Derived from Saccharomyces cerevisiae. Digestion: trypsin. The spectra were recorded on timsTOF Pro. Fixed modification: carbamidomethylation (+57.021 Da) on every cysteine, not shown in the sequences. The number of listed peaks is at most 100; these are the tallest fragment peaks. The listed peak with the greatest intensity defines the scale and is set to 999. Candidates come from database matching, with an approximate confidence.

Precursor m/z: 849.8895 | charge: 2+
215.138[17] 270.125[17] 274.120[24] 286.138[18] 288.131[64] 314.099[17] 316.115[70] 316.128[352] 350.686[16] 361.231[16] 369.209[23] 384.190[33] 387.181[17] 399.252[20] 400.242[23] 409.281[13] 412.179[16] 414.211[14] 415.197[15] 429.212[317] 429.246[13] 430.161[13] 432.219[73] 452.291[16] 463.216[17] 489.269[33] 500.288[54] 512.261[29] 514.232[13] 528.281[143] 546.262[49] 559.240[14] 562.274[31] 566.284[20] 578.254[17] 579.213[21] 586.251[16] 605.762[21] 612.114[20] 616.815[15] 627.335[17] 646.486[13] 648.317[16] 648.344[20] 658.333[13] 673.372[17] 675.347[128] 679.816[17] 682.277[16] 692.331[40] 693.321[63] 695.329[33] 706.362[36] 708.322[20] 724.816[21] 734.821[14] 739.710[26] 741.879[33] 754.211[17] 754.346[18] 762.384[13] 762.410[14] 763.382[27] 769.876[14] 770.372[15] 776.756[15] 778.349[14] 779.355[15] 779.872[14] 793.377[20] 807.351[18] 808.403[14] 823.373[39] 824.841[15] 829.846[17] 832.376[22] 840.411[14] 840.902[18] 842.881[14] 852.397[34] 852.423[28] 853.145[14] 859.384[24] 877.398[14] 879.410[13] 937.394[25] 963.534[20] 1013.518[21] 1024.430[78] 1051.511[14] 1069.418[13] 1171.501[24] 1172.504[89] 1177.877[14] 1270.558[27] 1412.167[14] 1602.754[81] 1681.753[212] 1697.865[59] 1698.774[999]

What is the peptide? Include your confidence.
WELVFSDEFNAEGR
P(correct): 99%

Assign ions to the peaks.
m/z 1698.774: p
m/z 316.128: b2
m/z 429.212: b3
m/z 528.281: b4
m/z 675.347: b5
m/z 1024.430: y9
m/z 432.219: y4
m/z 288.131: a2
m/z 693.321: y6
m/z 500.288: a4
m/z 546.262: y5
m/z 692.331: y12²⁺
m/z 489.269: int. ELVF
m/z 1270.558: y11
m/z 937.394: y8
m/z 859.384: b7-H2O
m/z 1171.501: y10
m/z 586.251: y10²⁺
m/z 415.197: y4-NH3
m/z 414.211: y4-H2O
m/z 877.398: b7
m/z 762.384: b6

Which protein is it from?
Beta-glucan synthesis-associated protein KRE6 (KRE6, P32486), residues 326 to 339.

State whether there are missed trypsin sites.
No, none.

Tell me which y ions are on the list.
y4, y5, y6, y8, y9, y10, y11 and y12.